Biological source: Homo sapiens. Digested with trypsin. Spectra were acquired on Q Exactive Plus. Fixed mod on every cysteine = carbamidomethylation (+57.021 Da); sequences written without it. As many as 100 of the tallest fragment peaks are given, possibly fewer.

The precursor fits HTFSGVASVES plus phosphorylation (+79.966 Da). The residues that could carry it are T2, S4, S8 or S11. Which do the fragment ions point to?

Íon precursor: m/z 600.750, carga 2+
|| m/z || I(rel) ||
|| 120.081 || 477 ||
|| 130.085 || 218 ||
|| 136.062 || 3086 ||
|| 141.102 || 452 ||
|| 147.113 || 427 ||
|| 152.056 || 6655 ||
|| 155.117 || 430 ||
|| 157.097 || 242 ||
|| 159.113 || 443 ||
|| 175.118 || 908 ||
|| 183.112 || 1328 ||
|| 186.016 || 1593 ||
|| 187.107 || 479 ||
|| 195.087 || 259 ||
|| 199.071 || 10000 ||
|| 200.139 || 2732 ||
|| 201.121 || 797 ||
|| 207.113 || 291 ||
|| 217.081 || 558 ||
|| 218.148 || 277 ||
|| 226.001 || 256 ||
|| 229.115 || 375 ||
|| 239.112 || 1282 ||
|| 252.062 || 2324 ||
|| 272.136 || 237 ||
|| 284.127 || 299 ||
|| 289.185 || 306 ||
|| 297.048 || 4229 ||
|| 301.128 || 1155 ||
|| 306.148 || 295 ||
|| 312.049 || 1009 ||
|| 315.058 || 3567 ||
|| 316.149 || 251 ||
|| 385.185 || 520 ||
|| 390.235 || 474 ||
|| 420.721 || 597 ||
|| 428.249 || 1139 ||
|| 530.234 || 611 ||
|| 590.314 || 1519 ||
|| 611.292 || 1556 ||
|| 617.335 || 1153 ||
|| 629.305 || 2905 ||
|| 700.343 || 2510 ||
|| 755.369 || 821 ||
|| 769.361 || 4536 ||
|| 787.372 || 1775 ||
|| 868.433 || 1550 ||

It sits on S11: HTFSGVASVES[+79.9663]. A modification at S11 accounts for y1 at 186.016, y2 at 315.058 and b8 at 787.372, whereas one at S8 does not. y2 at 315.058, b6 at 629.305 and b7 at 700.343 will fit S11 but will not fit S4. The ion evidence from y2 at 315.058, b6 at 629.305 and b7 at 700.343 matches a modified S11 and not a modification on T2.

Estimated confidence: confident
Labelled peaks:
120.081,imm(F)
157.097,internal-GV
159.113,internal-SV-CO
186.016,y1
187.107,internal-SV
217.081,y2-H3PO4
239.112,b2
297.048,y2-H2O
306.148,b6-H2O++
315.058,y2
316.149,y3-H3PO4
385.185,b8-H2O++
530.234,b5
611.292,b6-H2O
629.305,b6
700.343,b7
769.361,b8-H2O
787.372,b8
868.433,b9-H2O